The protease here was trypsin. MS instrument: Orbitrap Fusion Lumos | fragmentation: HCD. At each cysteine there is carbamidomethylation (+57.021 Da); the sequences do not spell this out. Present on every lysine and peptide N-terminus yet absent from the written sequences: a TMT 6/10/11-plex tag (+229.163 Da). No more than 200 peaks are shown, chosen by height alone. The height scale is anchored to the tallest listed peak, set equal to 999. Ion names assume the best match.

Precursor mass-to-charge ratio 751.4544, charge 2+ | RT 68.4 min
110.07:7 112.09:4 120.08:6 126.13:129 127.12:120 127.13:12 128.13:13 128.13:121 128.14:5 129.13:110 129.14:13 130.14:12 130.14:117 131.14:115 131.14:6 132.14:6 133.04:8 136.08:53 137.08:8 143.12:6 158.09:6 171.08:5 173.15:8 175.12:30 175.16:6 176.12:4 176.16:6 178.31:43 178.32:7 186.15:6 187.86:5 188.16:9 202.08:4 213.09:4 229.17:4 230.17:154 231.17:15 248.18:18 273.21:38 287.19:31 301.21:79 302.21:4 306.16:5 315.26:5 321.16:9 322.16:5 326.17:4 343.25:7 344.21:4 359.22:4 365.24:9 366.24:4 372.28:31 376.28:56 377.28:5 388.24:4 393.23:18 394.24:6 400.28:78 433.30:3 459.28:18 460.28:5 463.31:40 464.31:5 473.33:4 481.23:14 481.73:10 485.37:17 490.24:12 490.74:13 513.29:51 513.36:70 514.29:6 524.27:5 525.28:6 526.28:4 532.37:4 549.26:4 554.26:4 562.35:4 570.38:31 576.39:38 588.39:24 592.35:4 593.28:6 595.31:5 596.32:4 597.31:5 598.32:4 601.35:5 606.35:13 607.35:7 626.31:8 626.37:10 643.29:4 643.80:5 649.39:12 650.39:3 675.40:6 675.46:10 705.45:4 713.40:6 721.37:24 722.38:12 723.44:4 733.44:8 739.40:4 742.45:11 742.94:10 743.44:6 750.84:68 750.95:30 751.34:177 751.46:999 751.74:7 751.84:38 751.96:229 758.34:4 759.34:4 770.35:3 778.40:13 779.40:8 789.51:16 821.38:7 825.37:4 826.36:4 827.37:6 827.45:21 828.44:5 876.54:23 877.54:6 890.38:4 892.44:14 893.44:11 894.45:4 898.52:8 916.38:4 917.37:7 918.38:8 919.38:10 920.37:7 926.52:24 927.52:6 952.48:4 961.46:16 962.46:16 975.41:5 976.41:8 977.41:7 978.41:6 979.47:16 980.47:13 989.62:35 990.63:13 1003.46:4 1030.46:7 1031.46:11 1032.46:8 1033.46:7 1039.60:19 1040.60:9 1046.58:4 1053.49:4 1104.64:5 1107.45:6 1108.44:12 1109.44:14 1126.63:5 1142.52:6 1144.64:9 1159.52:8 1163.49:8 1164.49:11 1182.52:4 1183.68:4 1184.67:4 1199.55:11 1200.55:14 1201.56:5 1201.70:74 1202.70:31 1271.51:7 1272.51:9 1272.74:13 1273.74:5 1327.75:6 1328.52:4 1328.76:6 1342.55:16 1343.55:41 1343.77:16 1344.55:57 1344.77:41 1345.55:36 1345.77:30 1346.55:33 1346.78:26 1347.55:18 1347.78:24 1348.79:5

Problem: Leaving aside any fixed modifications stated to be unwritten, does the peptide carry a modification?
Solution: No, nothing to report.

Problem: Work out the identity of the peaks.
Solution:
126.13 reporter ion
127.12 reporter ion
127.13 reporter ion
128.13 reporter ion
128.13 reporter ion
128.14 reporter ion
129.13 reporter ion
129.14 reporter ion
130.14 reporter ion
130.14 reporter ion
131.14 reporter ion
131.14 reporter ion
132.14 reporter ion iso1
230.17 tag ion
231.17 tag ion iso1
273.21 a1
301.21 b1
302.21 b1 iso1
326.17 int. PDL
376.28 y1
377.28 y1 iso1
463.31 y2
464.31 y2 iso1
513.29 b3
514.29 b3 iso1
576.39 y3
592.35 y9-H2O++
601.35 y9++
626.31 int. PDLSNV
626.37 b4
675.46 y4
713.40 b5
742.45 prec-H2O++
742.94 prec-H2O++ iso1
743.44 prec-H2O++ iso2
751.46 prec++
751.96 prec++ iso1
789.51 y5
827.45 b6
828.44 b6 iso1
876.54 y6
877.54 y6 iso1
898.52 a7
926.52 b7
927.52 b7 iso1
989.62 y7
990.63 y7 iso1
1039.60 b8
1040.60 b8 iso1
1104.64 y8
1126.63 b9
1183.68 y9-H2O
1201.70 y9
1202.70 y9 iso1

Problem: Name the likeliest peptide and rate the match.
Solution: APDLSNVISK 99%